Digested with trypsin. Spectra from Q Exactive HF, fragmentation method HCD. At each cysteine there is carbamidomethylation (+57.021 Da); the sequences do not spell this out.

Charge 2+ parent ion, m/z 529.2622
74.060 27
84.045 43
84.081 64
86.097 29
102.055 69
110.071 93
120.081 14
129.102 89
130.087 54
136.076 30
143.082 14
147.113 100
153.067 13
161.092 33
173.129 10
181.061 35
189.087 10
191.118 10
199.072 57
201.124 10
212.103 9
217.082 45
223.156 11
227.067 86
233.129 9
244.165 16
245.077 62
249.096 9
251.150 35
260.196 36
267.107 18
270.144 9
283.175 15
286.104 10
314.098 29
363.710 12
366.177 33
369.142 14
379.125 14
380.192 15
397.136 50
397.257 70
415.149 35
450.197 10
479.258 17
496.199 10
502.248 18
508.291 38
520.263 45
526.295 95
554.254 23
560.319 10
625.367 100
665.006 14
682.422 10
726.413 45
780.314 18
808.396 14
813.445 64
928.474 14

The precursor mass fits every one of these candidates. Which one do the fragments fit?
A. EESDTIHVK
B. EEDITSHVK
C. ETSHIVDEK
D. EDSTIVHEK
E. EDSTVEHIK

E, peptide EDSTVEHIK. In terms of matched b and y ions, the counts are 2 for A, 2 for B, 2 for C, 7 for D and 10 for E.

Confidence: confident, 99%
What each peak is:
m/z 74.060: imm(T)
m/z 84.045: imm(E-H2O)
m/z 84.081: imm(K-NH3)
m/z 86.097: imm(L/I)
m/z 102.055: a1
m/z 110.071: imm(H)
m/z 129.102: y1-H2O
m/z 130.087: y1-NH3
m/z 147.113: y1
m/z 161.092: internal ST-CO
m/z 173.129: internal TV-CO
m/z 189.087: internal ST
m/z 201.124: internal TV
m/z 217.082: a2
m/z 223.156: internal HI-CO
m/z 227.067: b2-H2O
m/z 245.077: b2
m/z 249.096: internal EH-H2O
m/z 251.150: internal HI
m/z 260.196: y2
m/z 267.107: internal EH
m/z 314.098: b3-H2O
m/z 363.710: y6(2+)
m/z 366.177: internal VEH
m/z 380.192: internal EHI
m/z 397.257: y3
m/z 415.149: b4-H2O
m/z 479.258: internal VEHI
m/z 508.291: y4-H2O
m/z 526.295: y4
m/z 625.367: y5
m/z 726.413: y6
m/z 780.314: b7-H2O
m/z 813.445: y7
m/z 928.474: y8